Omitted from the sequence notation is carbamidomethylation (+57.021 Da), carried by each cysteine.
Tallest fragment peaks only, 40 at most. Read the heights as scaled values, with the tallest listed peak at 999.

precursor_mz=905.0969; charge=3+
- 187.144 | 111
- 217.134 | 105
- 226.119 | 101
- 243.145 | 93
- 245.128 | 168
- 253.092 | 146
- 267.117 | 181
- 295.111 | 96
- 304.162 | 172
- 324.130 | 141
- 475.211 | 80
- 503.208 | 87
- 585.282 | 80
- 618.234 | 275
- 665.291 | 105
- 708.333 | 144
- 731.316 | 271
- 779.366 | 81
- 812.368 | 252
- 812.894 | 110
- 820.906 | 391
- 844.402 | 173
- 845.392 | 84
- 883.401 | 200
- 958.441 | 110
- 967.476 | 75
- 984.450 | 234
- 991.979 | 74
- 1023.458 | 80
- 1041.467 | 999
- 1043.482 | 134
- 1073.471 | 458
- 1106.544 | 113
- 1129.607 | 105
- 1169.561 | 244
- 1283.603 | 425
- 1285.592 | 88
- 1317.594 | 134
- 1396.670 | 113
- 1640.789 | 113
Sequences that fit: {"MYAHDILNDPFLNKGTAFTMEER": 0.99}
Molecular formula: C120H181N31O37S2; Calculated mass: 2712.2676 Da; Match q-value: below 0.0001; Protein match: Malolactic enzyme (IGS65_008360, A0AAX1K1Q5); Protein's organism: Streptococcus mutans; Order taken from the database: M1-Y2, A3-H4, P10-F11, T19-E21, E22-R23
Peak identities: y9 at 1041.467 | b9 at 1073.471 | y11 at 1283.603 | y14++ at 820.906 | b5 at 618.234 | b6 at 731.316 | y6 at 812.368 | y10 at 1169.561 | y8 at 984.450 | y7 at 883.401 | a2 at 267.117 | b7 at 844.402 | y2 at 304.162 | int PF at 245.128 | int HD at 253.092 | int AHD at 324.130 | b11 at 1317.594 | b8 at 958.441 | y5 at 665.291 | int PF-CO at 217.134 | b2 at 295.111 | int NK at 243.145 | b4 at 503.208 | y10++ at 585.282 | y9-H2O at 1023.458 | a4 at 475.211 | y17++ at 991.979

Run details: Sample organism: Streptococcus mutans serotype C. Recorded for this sample: material: cytoplasmic membrane; medium: Terleckyj defined medium; genotype: srtA deletion. Digestion protease: trypsin. MS instrument: Q Exactive HF.